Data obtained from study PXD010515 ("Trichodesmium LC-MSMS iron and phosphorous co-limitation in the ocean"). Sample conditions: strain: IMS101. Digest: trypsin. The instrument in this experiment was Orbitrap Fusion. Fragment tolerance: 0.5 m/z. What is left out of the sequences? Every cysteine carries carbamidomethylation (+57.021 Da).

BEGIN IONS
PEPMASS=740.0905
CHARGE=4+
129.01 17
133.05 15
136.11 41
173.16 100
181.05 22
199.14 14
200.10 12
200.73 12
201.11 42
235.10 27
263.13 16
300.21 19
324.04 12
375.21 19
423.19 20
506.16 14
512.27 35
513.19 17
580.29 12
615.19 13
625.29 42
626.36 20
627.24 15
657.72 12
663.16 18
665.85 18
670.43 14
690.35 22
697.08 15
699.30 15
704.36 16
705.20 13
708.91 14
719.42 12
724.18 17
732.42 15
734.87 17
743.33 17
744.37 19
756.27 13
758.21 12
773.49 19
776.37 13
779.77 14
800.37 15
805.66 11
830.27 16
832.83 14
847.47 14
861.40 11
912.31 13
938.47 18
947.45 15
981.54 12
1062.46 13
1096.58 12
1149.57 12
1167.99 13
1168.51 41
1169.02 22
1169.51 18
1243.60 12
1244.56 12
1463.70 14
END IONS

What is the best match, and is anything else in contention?
TVVYCPDTEHYEGYFDENILHLSR
Reliability: very high

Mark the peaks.
173.16 = a2, 201.11 = b2, 625.29 = y5, 1168.51 = y19^2, 136.11 = immonium Y, 512.27 = y4, 626.36 = y5 M+1, 300.21 = b3, 375.21 = y3, 732.42 = y12^2, 1463.70 = y12, 776.37 = b13^2, 1062.46 = y17^2, 1243.60 = y10, 981.54 = y8, 1096.58 = y9